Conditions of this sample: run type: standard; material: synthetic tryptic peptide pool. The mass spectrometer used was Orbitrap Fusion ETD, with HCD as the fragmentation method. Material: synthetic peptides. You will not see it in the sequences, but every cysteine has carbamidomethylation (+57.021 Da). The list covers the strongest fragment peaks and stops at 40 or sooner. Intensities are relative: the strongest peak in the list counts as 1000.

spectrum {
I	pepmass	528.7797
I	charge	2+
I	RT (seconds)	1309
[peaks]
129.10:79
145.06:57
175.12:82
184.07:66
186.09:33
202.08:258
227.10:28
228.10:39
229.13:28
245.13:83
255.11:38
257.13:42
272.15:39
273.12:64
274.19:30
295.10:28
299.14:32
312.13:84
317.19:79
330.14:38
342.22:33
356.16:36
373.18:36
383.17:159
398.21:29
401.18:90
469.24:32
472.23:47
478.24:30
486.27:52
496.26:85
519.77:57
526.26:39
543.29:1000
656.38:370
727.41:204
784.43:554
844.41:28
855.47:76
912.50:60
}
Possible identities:
  SGGAGALPEAAR: 99%
PTMs: none | Theoretical neutral mass: 1055.5360 Da | Mass error: +8.4 ppm | Intensity explained: 87% | Backbone bonds with an ion: 8 of 11 | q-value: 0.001 | Observed mass: 1055.545 Da | Cleavage: one end was not made by the enzyme
Marked peaks:
145.06  b2+
175.12  y1+
184.07  b3-H2O+
186.09  internal GGA
202.08  b3+
227.10  internal PE
229.13  y2-NH3+
245.13  a4+
255.11  b4-H2O+
257.13  internal GAGA
273.12  b4+
312.13  b5-H2O+
317.19  y3+
330.14  b5+
373.18  a6+
383.17  b6-H2O+
401.18  b6+
496.26  b7-H2O+
519.77  prec-H2O++
526.26  y5-NH3+
543.29  y5+
656.38  y6+
727.41  y7+
784.43  y8+
855.47  y9+
912.50  y10+